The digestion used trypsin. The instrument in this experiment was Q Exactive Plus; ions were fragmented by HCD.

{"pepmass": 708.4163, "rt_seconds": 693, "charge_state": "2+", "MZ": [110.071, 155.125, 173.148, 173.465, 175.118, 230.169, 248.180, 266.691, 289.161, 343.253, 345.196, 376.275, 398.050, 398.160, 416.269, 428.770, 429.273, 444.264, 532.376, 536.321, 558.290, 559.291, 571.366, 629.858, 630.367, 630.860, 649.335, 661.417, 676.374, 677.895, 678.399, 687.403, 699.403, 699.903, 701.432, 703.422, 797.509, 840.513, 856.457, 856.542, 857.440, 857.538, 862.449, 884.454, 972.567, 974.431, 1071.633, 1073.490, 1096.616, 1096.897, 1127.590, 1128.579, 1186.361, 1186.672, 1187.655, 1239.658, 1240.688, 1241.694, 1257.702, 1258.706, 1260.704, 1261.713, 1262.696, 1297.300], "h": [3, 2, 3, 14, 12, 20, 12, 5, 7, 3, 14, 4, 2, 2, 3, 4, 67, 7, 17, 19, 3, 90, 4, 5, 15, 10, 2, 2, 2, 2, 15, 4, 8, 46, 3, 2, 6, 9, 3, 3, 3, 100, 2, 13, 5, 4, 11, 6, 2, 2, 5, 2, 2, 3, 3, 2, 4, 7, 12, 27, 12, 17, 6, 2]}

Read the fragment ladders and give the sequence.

With a charge of 2+, the precursor at m/z 708.4163 amounts to 1414.818 Da as a neutral molecule.

y fragments, read from the C-terminus, starting with one water and one proton (19.018):
y1 175.118: +156.100 = R
y2 532.376: +357.258 = K(+229.16)
y3 661.417: +129.041 = E
y5 857.538: +196.121 = a mass that would fit P + V
y6 972.567: +115.029 = D
y7 1071.633: +99.066 = V
Subtract the last y ion from the whole peptide (MH+): 344.19 = D with the terminal +229.16

Beginning at a proton (1.007), read the b ions from the N-terminus:
b1 345.196: +344.189 = D with the terminal +229.16
b2 444.264: +99.068 = V
b3 559.291: +115.027 = D
b ion 884.454: +325.163 = a gap, left open
Between the last b ion and the whole peptide (MH+ - H2O): 513.36 = a mass that would fit K(+229.16) + R

Result: [TMT6plex]-DVD[196.121]EK[TMT6plex]R, incomplete where a mass is shown.

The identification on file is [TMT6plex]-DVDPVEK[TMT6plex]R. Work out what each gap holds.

PV accounts for the 196.121 gap (calc. 196.121).
Whole peptide: calculated 1414.819 Da, measured 1414.818.

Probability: 99%
Fragment annotation:
175.118  y1
532.376  y2
661.417  y3
857.538  y5
429.273  y5++
972.567  y6
1071.633  y7
536.321  y7++
345.196  b1
444.264  b2
559.291  b3
884.454  b6
840.513  y5-NH3
416.269  a2
856.457  a6
699.403  p-H2O++
699.903  p-NH3++
230.169  whole tag